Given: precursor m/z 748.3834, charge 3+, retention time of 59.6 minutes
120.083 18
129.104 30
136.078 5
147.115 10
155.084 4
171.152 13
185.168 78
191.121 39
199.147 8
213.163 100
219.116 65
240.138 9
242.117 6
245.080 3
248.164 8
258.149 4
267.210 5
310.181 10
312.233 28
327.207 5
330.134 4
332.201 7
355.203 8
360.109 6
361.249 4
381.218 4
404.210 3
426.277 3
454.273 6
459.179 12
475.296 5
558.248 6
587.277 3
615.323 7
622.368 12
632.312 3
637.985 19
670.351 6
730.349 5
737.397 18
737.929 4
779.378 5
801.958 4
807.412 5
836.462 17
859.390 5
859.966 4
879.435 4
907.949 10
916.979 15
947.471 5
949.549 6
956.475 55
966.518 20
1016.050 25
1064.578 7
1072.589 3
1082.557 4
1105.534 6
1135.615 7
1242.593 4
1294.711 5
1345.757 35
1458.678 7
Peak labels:
219.116 b2
956.475 y17++
191.121 a2
129.104 y1-H2O
637.985 y17+++
120.083 imm F
310.181 y2
907.949 y16++
147.115 y1
240.138 int GSL-H2O
355.203 int IPGS
615.323 y5
1458.678 y12
332.201 b3
454.273 int PGSLV
242.117 int PGS
1105.534 y9
136.078 imm Y
947.471 y17-H2O++
859.390 y7
730.349 y6
779.378 y13++
1242.593 y10
879.435 y15++
258.149 int GSL
381.218 y3
Top hit: AFIPGSLVTDHFVEDFSAYK
Certainty: 99%
Theoretical neutral mass: 2242.0946 Da; Intensity explained: 42%; Bonds covered: 14 of 19; Protein: 30S ribosomal protein S1 (rpfA, A0A1D2LUN4); Protein's organism: Brochothrix thermosphacta

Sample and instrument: Sample details: material: bacterial cells; medium: meat simulation medium; time: exponential growth phase. The protease here was trypsin. MS/MS on Q Exactive HF-X, fragmentation by HCD.